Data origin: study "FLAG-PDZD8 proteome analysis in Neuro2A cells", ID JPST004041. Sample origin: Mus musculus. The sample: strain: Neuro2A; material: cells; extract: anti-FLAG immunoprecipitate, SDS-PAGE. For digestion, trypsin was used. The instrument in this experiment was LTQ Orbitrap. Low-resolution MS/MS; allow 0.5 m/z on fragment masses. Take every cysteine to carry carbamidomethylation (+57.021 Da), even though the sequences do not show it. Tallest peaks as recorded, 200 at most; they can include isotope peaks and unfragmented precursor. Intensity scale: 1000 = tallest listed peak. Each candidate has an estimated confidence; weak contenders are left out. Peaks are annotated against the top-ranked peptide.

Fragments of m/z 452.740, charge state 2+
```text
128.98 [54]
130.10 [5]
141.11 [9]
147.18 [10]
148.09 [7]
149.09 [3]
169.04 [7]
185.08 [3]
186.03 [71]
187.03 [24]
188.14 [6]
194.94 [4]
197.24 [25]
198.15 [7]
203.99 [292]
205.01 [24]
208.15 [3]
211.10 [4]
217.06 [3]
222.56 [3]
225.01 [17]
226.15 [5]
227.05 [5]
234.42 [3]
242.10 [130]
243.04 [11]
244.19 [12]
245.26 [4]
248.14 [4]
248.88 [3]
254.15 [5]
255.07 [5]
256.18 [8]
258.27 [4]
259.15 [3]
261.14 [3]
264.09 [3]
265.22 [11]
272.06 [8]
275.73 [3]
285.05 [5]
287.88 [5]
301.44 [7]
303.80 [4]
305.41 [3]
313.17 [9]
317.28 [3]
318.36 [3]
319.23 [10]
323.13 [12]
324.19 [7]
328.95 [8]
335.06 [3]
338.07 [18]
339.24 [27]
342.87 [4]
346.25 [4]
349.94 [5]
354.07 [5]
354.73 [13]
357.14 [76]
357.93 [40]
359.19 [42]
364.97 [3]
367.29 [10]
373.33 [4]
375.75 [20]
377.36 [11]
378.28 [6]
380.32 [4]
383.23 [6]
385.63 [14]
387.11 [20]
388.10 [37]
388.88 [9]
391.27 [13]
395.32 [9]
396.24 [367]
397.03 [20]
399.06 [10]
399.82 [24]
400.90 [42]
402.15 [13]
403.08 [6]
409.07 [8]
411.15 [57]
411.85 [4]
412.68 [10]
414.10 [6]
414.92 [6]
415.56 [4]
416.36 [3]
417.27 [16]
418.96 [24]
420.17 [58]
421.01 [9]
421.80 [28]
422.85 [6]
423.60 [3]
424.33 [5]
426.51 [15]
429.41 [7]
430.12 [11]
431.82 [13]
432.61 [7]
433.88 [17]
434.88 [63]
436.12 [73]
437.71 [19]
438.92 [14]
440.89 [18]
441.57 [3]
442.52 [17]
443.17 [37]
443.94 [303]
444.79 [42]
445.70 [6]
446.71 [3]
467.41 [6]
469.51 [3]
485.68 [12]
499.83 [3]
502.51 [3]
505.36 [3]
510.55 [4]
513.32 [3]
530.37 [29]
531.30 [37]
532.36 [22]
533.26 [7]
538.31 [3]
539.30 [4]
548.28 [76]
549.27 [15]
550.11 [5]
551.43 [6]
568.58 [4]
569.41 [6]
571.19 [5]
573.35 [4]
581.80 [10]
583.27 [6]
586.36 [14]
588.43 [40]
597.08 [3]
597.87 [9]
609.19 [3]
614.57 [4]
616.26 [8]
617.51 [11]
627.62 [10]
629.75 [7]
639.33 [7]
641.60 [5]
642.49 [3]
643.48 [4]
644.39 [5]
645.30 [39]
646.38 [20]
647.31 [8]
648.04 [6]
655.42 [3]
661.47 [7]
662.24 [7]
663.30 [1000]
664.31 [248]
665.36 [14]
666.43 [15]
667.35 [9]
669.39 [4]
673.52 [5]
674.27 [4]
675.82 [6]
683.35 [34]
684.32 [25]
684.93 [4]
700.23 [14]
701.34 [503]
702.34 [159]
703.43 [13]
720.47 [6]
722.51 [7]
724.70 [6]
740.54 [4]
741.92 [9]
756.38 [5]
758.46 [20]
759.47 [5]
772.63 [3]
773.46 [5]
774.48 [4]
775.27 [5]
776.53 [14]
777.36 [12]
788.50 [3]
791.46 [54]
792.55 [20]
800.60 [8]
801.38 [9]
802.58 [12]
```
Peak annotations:
- y1-18, 128.98
- y2-18, 186.03
- y2, 203.99
- b2, 242.10
- b3-18, 339.24
- b3, 357.14
- y7(2+), 396.24
- y4, 420.17
- y4+i, 421.01
- precursor-18(2+), 443.94
- y5-17, 531.30
- y5, 548.28
- y5+i, 549.27
- y6-18, 645.30
- y6-18+i, 646.38
- y6, 663.30
- y6+i, 664.31
- b6-18, 683.35
- b6, 701.34
- b6+i, 702.34
- b7, 758.46
- b7+i, 759.47
- y7, 791.46
- y7+i, 792.55
Top hit: LKDQTDGK, probability 99%
Formula: C37H65N11O15; Matched intensity: 66%; Organism: Mus musculus; Stretches of unproven order: T5-D6